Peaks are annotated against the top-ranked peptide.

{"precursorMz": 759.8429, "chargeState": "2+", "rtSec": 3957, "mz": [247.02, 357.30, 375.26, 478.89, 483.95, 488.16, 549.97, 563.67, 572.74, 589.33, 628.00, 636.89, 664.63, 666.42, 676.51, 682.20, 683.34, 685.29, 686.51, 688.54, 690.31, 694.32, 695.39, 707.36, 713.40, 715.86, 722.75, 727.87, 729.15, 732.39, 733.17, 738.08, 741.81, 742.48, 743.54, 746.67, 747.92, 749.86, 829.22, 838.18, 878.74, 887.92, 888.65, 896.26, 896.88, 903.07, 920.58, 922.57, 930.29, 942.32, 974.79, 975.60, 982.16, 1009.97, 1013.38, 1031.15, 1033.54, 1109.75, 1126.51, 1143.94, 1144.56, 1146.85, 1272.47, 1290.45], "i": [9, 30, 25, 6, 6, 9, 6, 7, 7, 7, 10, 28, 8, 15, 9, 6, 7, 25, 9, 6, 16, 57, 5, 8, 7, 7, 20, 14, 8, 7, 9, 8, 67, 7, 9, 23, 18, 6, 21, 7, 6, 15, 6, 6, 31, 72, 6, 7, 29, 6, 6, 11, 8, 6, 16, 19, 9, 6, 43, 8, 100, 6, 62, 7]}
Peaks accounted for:
mz,ion
247.02,y2
375.26,y3
488.16,y4
589.33,y5
690.31,y6
666.42,b5
829.22,b6
930.29,b7
1031.15,b8
1144.56,b9
1272.47,b10
636.89,b10 2+
694.32,b11 2+
1013.38,b8-H2O
1126.51,b9-H2O
Call: DYSHYYTTIQDL (prob. 99%)
PTMs: none
Elemental formula: C69H95N15O24
Calculated monoisotopic mass: 1517.6674 Da
Precursor error: +2.5 ppm
Intensity explained: 44%
Bond coverage: 7 of 11
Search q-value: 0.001
Species: Homo sapiens
Observed mass: 1517.671 Da
Termini: one end was not made by the enzyme

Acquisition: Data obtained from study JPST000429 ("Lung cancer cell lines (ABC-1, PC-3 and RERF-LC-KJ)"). Organism(s): Homo sapiens. Experimental condition: strain: RERF-LC-KJ; material: cells; health: lung adenocarcinoma. The proteins underwent trypsin digestion. Precursors were fragmented using CID; instrument: LTQ Orbitrap. Expect fragment mass errors of up to 0.5 m/z.